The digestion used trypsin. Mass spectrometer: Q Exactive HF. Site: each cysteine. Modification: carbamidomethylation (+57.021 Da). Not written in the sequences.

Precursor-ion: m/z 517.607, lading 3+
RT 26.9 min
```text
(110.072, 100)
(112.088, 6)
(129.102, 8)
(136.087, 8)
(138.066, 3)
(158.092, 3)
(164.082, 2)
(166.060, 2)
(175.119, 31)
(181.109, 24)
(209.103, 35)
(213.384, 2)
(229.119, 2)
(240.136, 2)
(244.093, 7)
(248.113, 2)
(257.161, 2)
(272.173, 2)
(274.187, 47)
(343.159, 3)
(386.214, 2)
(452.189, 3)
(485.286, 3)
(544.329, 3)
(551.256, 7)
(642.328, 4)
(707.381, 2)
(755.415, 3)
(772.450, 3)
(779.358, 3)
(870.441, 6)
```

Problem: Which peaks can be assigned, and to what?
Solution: y1 +R (175.119), y4 +NVR (544.329), y6 +ID (772.450), y13^2+ (707.381), b2 +HA (209.103), b5 +GGE (452.189), b6 +V (551.256), b8 +LD (779.358), y1-NH3 (158.092), y5-NH3 (642.328), y6-NH3 (755.415), y7-NH3 (870.441), b3-H2O (248.113), a2 (181.109), internal-EV (229.119), internal-GGE (244.093), internal-IDN (343.159), imm. H (110.072), imm. R-NH3 (112.088)

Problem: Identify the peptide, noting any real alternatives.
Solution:
- HAGGEVLDIDNVRR | confident

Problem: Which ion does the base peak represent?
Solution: m/z: 110.072 | Ion: imm. H | Description: the immonium ion of histidine

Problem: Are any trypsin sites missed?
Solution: Missed sites: 1, after R13.